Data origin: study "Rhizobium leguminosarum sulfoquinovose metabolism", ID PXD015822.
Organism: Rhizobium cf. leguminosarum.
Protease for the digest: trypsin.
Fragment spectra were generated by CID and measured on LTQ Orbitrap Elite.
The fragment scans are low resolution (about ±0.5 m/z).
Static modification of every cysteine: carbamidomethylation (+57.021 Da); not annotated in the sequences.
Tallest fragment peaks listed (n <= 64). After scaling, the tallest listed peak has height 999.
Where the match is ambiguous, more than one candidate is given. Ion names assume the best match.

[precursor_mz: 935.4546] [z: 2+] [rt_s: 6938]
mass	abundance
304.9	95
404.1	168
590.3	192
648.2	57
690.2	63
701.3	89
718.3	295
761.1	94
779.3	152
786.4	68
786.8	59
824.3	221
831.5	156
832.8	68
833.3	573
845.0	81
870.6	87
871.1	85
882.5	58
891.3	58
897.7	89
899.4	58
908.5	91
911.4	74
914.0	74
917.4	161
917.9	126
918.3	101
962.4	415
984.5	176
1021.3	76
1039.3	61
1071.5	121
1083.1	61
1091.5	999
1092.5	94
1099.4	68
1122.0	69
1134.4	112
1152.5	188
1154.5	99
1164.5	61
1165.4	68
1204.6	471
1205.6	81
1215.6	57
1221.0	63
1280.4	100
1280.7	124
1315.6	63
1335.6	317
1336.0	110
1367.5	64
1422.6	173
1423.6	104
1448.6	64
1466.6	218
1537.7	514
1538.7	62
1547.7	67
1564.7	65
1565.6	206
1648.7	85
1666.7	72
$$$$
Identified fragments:
404.1: y4
590.3: y6
648.2: b6-H2O
701.3: y7-NH3
718.3: y7
779.3: b7
831.5: y8
833.3: y15++
891.3: b8-NH3
908.5: b8
962.4: y9
1021.3: b9-H2O
1039.3: b9
1091.5: y10
1092.5: y10 iso1
1134.4: b10-H2O
1152.5: b10
1204.6: y11
1205.6: y11 iso1
1280.4: b11
1335.6: y12
1367.5: b12
1422.6: y13
1423.6: y13 iso1
1448.6: b13-H2O
1466.6: b13
1537.7: y14
1538.7: y14 iso1
1547.7: b14-H2O
1565.6: b14
1648.7: b15-H2O or y15-NH3
1666.7: b15
ID: GFQN[Deamidated]SMIEMIQSVVTGK (probable, 95%)
PTMs: deamidation on N4
Formula: C80H132N20O27S2
Precursor error: -3.5 ppm
Backbone bonds with an ion: 14 of 16
Measured neutral mass: 1868.895 Da
Stretches of unproven order: G1-F2, G16-K17